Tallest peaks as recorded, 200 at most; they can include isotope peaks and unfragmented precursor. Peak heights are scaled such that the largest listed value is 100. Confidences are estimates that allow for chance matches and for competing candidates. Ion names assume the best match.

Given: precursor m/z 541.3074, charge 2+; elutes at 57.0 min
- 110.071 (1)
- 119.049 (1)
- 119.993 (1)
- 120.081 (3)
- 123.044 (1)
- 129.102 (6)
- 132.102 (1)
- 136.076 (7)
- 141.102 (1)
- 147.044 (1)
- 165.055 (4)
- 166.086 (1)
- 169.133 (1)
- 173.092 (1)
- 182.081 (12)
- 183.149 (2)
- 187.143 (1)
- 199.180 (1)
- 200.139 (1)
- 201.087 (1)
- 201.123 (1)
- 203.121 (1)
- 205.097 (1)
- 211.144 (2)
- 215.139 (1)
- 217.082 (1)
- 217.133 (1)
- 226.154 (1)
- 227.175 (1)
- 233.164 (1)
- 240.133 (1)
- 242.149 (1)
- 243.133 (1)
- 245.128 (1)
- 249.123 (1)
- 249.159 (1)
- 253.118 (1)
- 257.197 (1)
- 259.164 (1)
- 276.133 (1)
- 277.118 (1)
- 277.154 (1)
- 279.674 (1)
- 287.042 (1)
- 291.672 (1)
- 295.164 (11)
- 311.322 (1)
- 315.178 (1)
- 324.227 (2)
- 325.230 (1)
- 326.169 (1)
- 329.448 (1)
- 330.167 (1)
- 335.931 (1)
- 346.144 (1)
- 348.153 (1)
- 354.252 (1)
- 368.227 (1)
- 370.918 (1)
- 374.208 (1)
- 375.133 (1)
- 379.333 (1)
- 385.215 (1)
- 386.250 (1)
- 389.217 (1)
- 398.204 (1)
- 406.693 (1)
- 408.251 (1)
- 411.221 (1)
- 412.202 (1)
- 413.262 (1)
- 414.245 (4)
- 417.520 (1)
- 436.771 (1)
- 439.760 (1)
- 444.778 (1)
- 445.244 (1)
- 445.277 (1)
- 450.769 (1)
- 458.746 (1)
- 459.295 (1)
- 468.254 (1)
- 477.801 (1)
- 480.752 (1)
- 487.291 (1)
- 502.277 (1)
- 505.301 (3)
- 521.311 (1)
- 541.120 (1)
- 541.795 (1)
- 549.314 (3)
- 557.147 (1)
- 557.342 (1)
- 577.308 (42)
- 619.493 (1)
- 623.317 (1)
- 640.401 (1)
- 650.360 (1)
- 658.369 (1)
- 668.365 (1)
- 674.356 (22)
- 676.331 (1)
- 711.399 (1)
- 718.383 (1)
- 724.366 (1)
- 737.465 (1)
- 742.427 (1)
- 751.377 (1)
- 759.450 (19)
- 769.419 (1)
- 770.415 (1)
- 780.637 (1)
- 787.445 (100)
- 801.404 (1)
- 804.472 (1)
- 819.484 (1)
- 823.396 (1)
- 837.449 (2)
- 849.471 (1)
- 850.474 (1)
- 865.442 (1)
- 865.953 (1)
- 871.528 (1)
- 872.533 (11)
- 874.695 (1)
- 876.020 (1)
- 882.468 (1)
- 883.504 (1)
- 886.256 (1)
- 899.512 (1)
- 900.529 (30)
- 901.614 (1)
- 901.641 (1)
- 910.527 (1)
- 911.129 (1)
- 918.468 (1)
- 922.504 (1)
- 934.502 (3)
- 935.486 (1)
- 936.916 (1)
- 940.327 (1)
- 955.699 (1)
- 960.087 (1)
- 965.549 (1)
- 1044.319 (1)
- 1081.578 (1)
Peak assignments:
mz,ion
182.081,y1+
295.164,y2+
408.251,y3+
505.301,y4+
668.365,y5+
315.178,b3+
414.245,b4+
577.308,b5+
674.356,b6+
787.445,b7+
900.529,b8+
450.769,b8++
277.154,y2-H2O+
487.291,y4-H2O+
883.504,b8-NH3+
386.250,a4+
549.314,a5+
759.450,a7+
872.533,a8+
183.149,int PL-CO
199.180,int LL-CO
211.144,int PL
227.175,int LL
324.227,int PLL
374.208,int YPL
136.076,imm(Y)
325.230,int PLL iso1
Proposed peptide: RSAVYPLLY
Confidence in the match: very strong
Chemical formula: C52H80N12O13
Monoisotopic mass: 1080.5968 Da
Share of listed intensity explained: 84%
Cleavages seen: 6 of 8
Protein: Nuclear receptor corepressor 2 (NCOR2, Q9Y618)
Further peaks fit a co-eluting peptide: AEFKEAFQL/2 at m/z 541.78, with y1+ 132.102, b2+ 201.087, b3+ 348.153, b6+ 676.331, b7+ 823.396, y7+ 882.468

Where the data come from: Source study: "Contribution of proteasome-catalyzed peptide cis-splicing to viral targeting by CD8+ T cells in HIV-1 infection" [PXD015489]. The specimen is from Homo sapiens. Cells lysed, HLA-I complexes immunoprecipitated with W6/32, peptides acid-eluted, RP-HPLC fractionated (odd/even pools without beta2-microglobulin), label-free LC-MS/MS on Orbitrap Fusion Lumos with de novo sequencing. These are peptides measured without any protease digest. The mass spectrometer was Orbitrap Fusion Lumos.